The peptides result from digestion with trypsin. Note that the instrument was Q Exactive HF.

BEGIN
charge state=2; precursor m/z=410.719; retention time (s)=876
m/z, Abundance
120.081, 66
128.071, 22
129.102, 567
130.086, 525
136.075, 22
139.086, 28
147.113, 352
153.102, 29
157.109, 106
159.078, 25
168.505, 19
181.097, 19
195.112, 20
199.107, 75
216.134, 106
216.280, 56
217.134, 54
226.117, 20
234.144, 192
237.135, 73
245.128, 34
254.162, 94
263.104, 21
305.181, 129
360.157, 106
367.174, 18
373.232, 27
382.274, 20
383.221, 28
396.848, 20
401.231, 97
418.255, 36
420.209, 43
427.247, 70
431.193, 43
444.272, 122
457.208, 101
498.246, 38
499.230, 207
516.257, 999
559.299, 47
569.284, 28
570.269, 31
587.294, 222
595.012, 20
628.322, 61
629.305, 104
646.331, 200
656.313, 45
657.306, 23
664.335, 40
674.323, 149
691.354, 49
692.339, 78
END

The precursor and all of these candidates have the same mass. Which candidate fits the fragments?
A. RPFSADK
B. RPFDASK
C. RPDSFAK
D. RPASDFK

Option B.

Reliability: 0.99
Annotation: imm. F = 120.081; y1-H2O+ = 129.102; y1-NH3+ = 130.086; y1+ = 147.113; internal AS = 159.078; y2-H2O+ = 216.134; internal PF-CO = 217.134; y2+ = 234.144; b2-NH3+ = 237.135; internal PF = 245.128; b2+ = 254.162; internal FD = 263.104; y3+ = 305.181; internal PFD = 360.157; a3+ = 373.232; b3-H2O+ = 383.221; b3+ = 401.231; y4+ = 420.209; internal PFDA = 431.193; b4-H2O+ = 498.246; b4-NH3+ = 499.230; b4+ = 516.257; a5+ = 559.299; b5-H2O+ = 569.284; b5-NH3+ = 570.269; b5+ = 587.294; a6+ = 646.331; b6-H2O+ = 656.313; b6-NH3+ = 657.306; y6+ = 664.335; b6+ = 674.323